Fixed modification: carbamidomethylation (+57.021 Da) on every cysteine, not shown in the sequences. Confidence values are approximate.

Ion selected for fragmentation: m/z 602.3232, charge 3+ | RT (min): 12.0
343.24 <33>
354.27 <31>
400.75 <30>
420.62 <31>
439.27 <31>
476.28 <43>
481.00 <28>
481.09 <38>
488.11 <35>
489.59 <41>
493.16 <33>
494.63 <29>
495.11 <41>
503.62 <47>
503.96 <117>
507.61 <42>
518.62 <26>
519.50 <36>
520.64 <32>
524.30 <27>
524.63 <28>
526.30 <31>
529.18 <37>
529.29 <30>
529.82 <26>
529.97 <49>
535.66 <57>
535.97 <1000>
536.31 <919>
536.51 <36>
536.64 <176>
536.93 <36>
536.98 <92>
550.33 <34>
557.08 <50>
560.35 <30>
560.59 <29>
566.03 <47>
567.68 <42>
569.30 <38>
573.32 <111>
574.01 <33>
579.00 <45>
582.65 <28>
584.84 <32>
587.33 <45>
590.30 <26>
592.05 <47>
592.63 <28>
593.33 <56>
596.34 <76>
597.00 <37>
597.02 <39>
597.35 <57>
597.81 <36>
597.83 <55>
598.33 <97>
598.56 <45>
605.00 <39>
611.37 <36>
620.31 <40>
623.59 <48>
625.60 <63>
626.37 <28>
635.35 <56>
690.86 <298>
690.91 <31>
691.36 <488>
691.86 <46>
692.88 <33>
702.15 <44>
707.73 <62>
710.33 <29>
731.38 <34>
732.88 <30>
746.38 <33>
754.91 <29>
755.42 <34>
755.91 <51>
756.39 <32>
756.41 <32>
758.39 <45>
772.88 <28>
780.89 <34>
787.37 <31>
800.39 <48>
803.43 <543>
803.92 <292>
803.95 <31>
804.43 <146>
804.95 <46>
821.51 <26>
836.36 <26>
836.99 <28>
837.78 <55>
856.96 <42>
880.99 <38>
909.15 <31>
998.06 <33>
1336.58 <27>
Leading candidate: LMDFLSPTLQVASRNL
Confidence in the match: 0.90
Other contenders: n/a
Mods: none | Mass error: -4.2 ppm | Cleavages seen: 2 of 15 | Protein's organism: Homo sapiens | Precursor neutral mass: 1803.948 Da | Order not shown by the fragments: L1-L5, S6-V11, A12-L16
Peaks accounted for:
y5	560.35
b5	620.31

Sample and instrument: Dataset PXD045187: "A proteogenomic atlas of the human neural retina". Sampled organism(s): Homo sapiens. The sample: material: neural retina; clinical group: healthy (no visual impairment). Peptides were generated by digestion with chymotrypsin. Mass spectrometer used: timsTOF Pro 2. Fragment tolerance: 0.5 m/z.